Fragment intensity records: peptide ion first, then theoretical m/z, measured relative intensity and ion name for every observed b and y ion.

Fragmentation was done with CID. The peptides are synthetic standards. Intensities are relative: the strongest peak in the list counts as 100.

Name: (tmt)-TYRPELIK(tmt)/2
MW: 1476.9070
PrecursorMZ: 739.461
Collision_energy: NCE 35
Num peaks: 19
331.218 12 b(1)
366.247 1 y(4)²⁺
376.276 67 y(1)
438.742 7 b(5)²⁺
489.360 21 y(2)
492.824 6 y(6)²⁺
494.281 11 b(2)
495.285 11 b(6)²⁺
551.827 10 b(7)²⁺
574.355 13 y(7)²⁺
602.444 63 y(3)
650.382 42 b(3)
747.435 7 b(4)
828.539 100 y(5)
876.478 63 b(5)
984.640 6 y(6)
989.562 12 b(6)
1102.646 29 b(7)
1147.704 5 y(7)

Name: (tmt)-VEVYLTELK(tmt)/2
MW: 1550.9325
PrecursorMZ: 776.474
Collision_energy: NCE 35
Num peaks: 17
329.239 31 b(1)
376.276 47 y(1)
458.281 100 b(2)
489.360 86 y(2)
547.837 2 y(7)²⁺
557.350 72 b(3)
618.402 36 y(3)
719.450 75 y(4)
720.413 93 b(4)
832.534 58 y(5)
833.497 78 b(5)
934.545 26 b(6)
995.597 89 y(6)
1063.587 43 b(7)
1094.666 46 y(7)
1176.671 24 b(8)
1223.708 50 y(8)

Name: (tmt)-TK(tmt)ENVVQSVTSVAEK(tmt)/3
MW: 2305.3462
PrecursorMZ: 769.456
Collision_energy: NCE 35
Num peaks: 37
331.218 2 b(1)
344.742 1 b(2)²⁺
376.276 28 y(1)
409.263 7 b(3)²⁺
466.284 15 b(4)²⁺
505.318 41 y(2)
515.818 36 b(5)²⁺
565.353 33 b(6)²⁺
576.355 100 y(3)
589.335 1 y(9)²⁺
629.382 42 b(7)²⁺
638.869 1 y(10)²⁺
672.898 42 b(8)²⁺
675.424 31 y(4)
688.476 1 b(2)
722.432 43 b(9)²⁺
745.425 5 y(12)²⁺
762.456 24 y(5)
772.956 8 b(10)²⁺
809.946 1 y(13)²⁺
816.472 33 b(11)²⁺
817.518 12 b(3)
863.504 77 y(6)
866.006 21 b(12)²⁺
901.525 53 b(13)²⁺
931.561 2 b(4)
962.572 12 y(7)
966.046 27 b(14)²⁺
988.575 2 y(14)²⁺
1030.630 7 b(5)
1049.604 19 y(8)
1129.698 9 b(6)
1177.663 9 y(9)
1257.757 3 b(7)
1276.731 4 y(10)
1344.789 1 b(8)
1443.857 2 b(9)

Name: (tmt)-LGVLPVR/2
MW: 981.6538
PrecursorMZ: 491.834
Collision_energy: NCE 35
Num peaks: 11
175.119 32 y(1)
343.254 23 b(1)
371.240 11 y(3)
400.276 12 b(2)
484.324 8 y(4)
499.344 31 b(3)
583.393 6 y(5)
612.428 100 b(4)
640.414 58 y(6)
709.481 9 b(5)
808.549 56 b(6)

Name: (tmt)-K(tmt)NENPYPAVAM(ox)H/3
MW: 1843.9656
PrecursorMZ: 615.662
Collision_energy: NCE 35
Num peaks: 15
303.112 3 y(2)
374.149 3 y(3)
415.760 10 b(3)²⁺
473.218 24 y(4)
521.308 7 b(5)²⁺
602.840 34 b(6)²⁺
641.308 10 y(6)
651.366 3 b(7)²⁺
686.885 59 b(8)²⁺
736.419 76 b(9)²⁺
771.938 100 b(10)²⁺
845.455 100 b(11)²⁺
901.424 3 y(8)
944.557 3 b(4)
1204.673 7 b(6)

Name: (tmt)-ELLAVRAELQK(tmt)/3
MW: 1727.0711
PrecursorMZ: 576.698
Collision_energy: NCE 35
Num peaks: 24
188.642 2 y(1)²⁺
359.213 23 b(1)
376.276 45 y(1)
456.297 42 b(6)²⁺
472.297 18 b(2)
487.303 18 y(6)²⁺
491.816 4 b(7)²⁺
504.334 41 y(2)
536.837 6 y(7)²⁺
556.337 68 b(8)²⁺
585.381 21 b(3)
612.879 9 b(9)²⁺
617.418 53 y(3)
628.898 14 y(9)²⁺
656.418 42 b(4)
676.909 27 b(10)²⁺
685.440 100 y(10)²⁺
746.461 17 y(4)
755.486 24 b(5)
817.498 30 y(5)
911.588 3 b(6)
1111.667 2 b(8)
1224.751 2 b(9)
1352.810 2 b(10)

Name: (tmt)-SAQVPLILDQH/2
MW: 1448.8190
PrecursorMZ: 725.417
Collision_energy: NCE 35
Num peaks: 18
284.135 8 y(2)
317.202 3 b(1)
388.239 3 b(2)
399.162 18 y(3)
512.246 28 y(4)
516.298 26 b(3)
615.366 100 b(4)
625.330 14 y(5)
712.419 3 b(5)
738.414 1 y(6)
825.503 46 b(6)
835.467 46 y(7)
934.536 4 y(8)
938.587 62 b(7)
1051.671 36 b(8)
1133.631 2 y(10)
1166.698 67 b(9)
1294.757 53 b(10)

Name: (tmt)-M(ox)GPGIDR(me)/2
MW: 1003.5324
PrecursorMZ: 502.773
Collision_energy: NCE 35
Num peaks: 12
189.135 78 y(1)
286.164 1 y(5)²⁺
304.162 2 y(2)
314.674 2 y(6)²⁺
377.206 13 b(1)
434.227 11 b(2)
474.267 14 y(4)
571.320 11 y(5)
588.301 4 b(4)
628.341 26 y(6)
701.385 13 b(5)
816.412 100 b(6)

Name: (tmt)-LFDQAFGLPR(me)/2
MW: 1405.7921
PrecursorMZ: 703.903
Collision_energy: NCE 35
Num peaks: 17
286.187 4 y(2)
343.254 13 b(1)
399.271 2 y(3)
456.293 5 y(4)
490.323 8 b(2)
603.361 8 y(5)
605.350 100 b(3)
674.398 8 y(6)
733.408 8 b(4)
802.457 79 y(7)
804.445 15 b(5)
917.484 15 y(8)
951.514 8 b(6)
1008.535 22 b(7)
1064.552 34 y(9)
1121.619 40 b(8)
1218.672 3 b(9)

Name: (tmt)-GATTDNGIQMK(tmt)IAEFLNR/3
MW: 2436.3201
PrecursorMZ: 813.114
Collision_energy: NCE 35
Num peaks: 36
287.192 3 b(1)
289.162 1 y(2)
358.229 5 b(2)
375.201 1 y(6)²⁺
459.276 5 b(3)
549.314 26 y(4)
560.324 5 b(4)
610.372 8 y(8)²⁺
675.351 62 b(5)
675.892 20 y(9)²⁺
678.357 9 y(5)
739.921 22 y(10)²⁺
749.394 19 y(6)
788.432 39 b(11)²⁺
789.394 17 b(6)
796.463 8 y(11)²⁺
824.974 7 y(12)²⁺
844.974 20 b(12)²⁺
846.415 19 b(7)
862.478 10 y(7)
880.492 24 b(13)²⁺
881.995 100 y(13)²⁺
939.509 7 y(14)²⁺
945.014 49 b(14)²⁺
959.500 10 b(8)
990.033 5 y(15)²⁺
1018.548 16 b(15)²⁺
1040.557 17 y(16)²⁺
1075.090 11 b(16)²⁺
1076.075 10 y(17)²⁺
1087.558 8 b(9)
1132.111 50 b(17)²⁺
1218.599 2 b(10)
1219.736 7 y(8)
1350.776 3 y(9)
1478.835 2 y(10)

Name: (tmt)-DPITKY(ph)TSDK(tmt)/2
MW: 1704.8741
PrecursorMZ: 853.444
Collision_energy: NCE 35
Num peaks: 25
345.197 63 b(1)
376.276 100 y(1)
442.250 4 b(2)
491.303 9 y(2)
514.257 7 b(6)²⁺
525.757 2 y(6)²⁺
555.334 11 b(3)
576.281 3 y(7)²⁺
578.335 10 y(3)
608.297 5 b(8)²⁺
632.823 12 y(8)²⁺
656.382 8 b(4)
665.810 10 b(9)²⁺
679.382 25 y(4)
681.349 39 y(9)²⁺
784.477 8 b(5)
922.412 11 y(5)
1027.506 7 b(6)
1050.507 7 y(6)
1128.554 3 b(7)
1151.555 9 y(7)
1215.586 24 b(8)
1264.639 7 y(8)
1330.613 40 b(9)
1361.692 55 y(9)

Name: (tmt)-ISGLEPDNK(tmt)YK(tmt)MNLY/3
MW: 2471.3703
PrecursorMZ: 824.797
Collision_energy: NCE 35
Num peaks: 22
343.254 8 b(1)
430.286 4 b(2)
487.308 4 b(3)
600.392 11 b(4)
706.911 7 b(9)²⁺
709.418 5 y(7)²⁺
729.434 41 b(5)
766.439 100 y(8)²⁺
788.443 7 b(10)²⁺
872.479 74 y(10)²⁺
897.507 7 y(5)
937.000 7 y(11)²⁺
941.514 58 b(7)
967.072 3 b(11)²⁺
993.542 3 y(12)²⁺
1022.053 11 y(13)²⁺
1032.592 2 b(12)²⁺
1055.557 2 b(8)
1060.570 8 y(6)
1065.569 45 y(14)²⁺
1531.871 1 y(8)
1743.950 2 y(10)

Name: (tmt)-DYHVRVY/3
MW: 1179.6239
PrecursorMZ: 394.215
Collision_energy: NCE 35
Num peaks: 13
182.081 3 y(1)
323.163 15 b(3)²⁺
337.193 21 y(5)²⁺
345.197 69 b(1)
372.698 3 b(4)²⁺
418.724 100 y(6)²⁺
437.251 12 y(3)
450.748 5 b(5)²⁺
500.282 5 b(6)²⁺
508.260 14 b(2)
536.319 39 y(4)
645.319 2 b(3)
673.378 1 y(5)

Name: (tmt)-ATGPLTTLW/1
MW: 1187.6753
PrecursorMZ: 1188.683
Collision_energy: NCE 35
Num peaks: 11
402.255 8 b(2)
459.276 8 b(3)
520.277 1 y(4)
556.329 3 b(4)
669.413 28 b(5)
730.413 3 y(6)
770.461 41 b(6)
787.435 3 y(7)
871.509 62 b(7)
888.483 5 y(8)
984.593 100 b(8)